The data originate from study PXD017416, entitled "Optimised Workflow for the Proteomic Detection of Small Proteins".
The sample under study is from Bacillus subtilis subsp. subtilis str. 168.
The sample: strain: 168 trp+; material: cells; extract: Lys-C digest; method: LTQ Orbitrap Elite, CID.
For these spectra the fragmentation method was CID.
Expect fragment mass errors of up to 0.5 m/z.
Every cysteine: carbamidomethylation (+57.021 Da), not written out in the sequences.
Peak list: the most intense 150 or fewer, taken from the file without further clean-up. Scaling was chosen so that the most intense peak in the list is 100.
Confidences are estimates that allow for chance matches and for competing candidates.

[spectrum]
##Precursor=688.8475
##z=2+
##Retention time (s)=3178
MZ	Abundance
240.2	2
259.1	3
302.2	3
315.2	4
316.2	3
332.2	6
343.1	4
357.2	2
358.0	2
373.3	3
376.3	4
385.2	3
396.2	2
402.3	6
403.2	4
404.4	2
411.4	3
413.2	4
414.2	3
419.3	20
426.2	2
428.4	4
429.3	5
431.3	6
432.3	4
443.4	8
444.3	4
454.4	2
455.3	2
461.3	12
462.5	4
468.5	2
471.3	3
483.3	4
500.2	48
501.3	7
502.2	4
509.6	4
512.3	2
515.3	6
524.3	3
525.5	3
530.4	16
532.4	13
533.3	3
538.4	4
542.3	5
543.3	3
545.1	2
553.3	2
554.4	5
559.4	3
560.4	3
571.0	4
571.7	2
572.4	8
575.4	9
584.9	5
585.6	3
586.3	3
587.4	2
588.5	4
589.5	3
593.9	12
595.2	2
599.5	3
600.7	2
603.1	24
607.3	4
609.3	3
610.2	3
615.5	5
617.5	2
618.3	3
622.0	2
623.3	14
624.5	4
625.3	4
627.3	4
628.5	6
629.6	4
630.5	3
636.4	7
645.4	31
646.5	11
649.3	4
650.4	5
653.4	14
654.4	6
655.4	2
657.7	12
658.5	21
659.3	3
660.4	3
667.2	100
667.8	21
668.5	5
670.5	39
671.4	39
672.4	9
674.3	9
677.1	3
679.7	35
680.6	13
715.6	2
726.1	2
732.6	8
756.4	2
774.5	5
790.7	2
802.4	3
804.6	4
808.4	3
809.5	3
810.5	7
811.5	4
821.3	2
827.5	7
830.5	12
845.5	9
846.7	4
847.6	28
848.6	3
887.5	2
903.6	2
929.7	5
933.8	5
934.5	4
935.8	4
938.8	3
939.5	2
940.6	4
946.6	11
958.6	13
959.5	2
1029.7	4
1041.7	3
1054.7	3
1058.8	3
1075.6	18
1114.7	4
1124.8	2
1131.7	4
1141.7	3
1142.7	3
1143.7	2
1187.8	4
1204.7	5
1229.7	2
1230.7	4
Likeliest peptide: TAEEVDEALTK[Carbamyl]K
Certainty: 0.85
Modifications: carbamylation on K11 | Formula: C57H97N15O24 | Intensity explained: 29% | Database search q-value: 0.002 | Protein match: Bacilliredoxin BrxB (brxB, P54534) | Species: Bacillus subtilis | Neutral mass: 1375.680 Da
Matched peaks: 679.7 precursor-H2O 2+ | 645.4 b6 | 847.6 y7 | 603.1 y10 2+ | 419.3 y3 | 1075.6 y9 | 530.4 b5 | 958.6 b9 | 532.4 y4 | 830.5 y7-NH3 | 593.9 y10-H2O 2+ | 946.6 y8 | 646.5 b6 isotope | 845.5 b8 | 732.6 y6 | 431.3 b4 | 1204.7 y10 | 774.5 b7 | 846.7 b8 isotope | 413.2 b4-H2O | 1230.7 b11 | 627.3 b6-H2O | 533.3 y4 isotope | 302.2 b3 | 848.6 y7 isotope | 512.3 b5-H2O | 756.4 b7-H2O | 959.5 b9 isotope